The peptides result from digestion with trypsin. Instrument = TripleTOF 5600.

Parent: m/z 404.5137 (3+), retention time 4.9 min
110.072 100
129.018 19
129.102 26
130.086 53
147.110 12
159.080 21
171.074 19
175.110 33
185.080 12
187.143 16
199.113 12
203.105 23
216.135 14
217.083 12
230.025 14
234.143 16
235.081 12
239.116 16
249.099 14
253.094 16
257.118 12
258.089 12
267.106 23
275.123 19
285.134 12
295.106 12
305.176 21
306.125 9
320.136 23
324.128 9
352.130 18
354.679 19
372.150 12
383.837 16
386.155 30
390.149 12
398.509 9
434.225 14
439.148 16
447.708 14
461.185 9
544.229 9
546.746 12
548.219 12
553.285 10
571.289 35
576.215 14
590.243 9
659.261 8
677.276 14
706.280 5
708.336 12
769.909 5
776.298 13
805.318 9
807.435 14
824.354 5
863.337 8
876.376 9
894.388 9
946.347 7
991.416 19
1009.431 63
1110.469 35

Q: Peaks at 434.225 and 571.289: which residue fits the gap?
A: The separation is 137.064, consistent with histidine (H) at residue mass 137.059.

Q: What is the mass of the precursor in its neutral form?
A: (m/z − 1.00728) × 3 = 1210.519 Da.

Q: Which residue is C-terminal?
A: The residue is lysine (K).

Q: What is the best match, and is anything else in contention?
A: TTDADHHEASK
Confidence in the match: near certain

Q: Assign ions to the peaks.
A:
- 147.11: y1
- 234.14: y2
- 305.18: y3
- 434.23: y4
- 571.29: y5
- 708.34: y6
- 354.68: y6^2
- 447.71: y8^2
- 1009.43: y9
- 1110.47: y10
- 203.11: b2
- 129.10: y1-H2O
- 130.09: y1-NH3
- 216.14: y2-H2O
- 991.42: y9-H2O
- 546.75: y10-H2O^2
- 175.11: a2
- 398.51: prec-H2O^3
- 217.08: internal TD
- 249.10: internal HE-H2O
- 253.09: internal DH
- 267.11: internal HE
- 275.12: internal HH
- 324.13: internal ADH
- 390.15: internal DHH
- 461.19: internal ADHH
- 110.07: immonium H

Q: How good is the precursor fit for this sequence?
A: theoretical_mz=404.5144; error=-1.8 ppm.

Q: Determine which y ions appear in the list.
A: y1, y2, y3, y4, y5, y6, y8, y9 and y10.

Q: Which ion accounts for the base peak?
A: The peak at m/z 110.072 is immonium H: the immonium ion of histidine.

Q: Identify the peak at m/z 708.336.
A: At m/z 708.336 the ion is y6, which denotes the last 6 residues (HHEASK), charge 1+.